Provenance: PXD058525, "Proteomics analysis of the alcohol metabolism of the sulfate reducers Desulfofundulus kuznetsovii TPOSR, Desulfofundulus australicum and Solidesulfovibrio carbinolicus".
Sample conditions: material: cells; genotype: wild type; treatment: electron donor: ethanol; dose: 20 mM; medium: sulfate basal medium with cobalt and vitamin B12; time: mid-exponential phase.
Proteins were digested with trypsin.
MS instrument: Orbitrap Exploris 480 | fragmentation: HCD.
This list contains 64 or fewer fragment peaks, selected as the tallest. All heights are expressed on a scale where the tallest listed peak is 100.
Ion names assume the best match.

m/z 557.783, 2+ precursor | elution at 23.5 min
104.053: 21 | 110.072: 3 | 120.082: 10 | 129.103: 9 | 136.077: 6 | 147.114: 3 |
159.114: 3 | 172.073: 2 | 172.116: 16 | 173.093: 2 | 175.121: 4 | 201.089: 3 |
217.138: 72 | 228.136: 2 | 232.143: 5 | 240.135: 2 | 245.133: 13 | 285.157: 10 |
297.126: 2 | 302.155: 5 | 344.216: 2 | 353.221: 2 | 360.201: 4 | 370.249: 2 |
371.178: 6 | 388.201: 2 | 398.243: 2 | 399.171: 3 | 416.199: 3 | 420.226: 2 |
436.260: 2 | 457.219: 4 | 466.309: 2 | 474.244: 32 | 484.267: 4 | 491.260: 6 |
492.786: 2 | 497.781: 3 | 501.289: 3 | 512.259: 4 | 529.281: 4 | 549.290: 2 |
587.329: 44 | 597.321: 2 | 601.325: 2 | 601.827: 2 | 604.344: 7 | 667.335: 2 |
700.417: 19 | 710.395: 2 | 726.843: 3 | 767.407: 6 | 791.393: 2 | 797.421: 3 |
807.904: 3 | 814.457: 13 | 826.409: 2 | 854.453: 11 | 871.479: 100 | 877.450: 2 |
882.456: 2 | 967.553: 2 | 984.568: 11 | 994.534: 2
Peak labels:
immonium F	120.08
immonium Y	136.08
a2	173.09
y1	175.12
b2	201.09
y2	232.14
y4	420.23
y5-NH3	474.24
y9-H2O++	484.27
y5	491.26
y6-NH3	587.33
y6	604.34
y7	767.41
Candidate: EAFYLASTGR [85%]
Molecular formula: C50H75N13O16
Intensity explained: 24%
Cleavages seen: 7 of 9
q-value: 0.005
Measured neutral mass: 1113.551 Da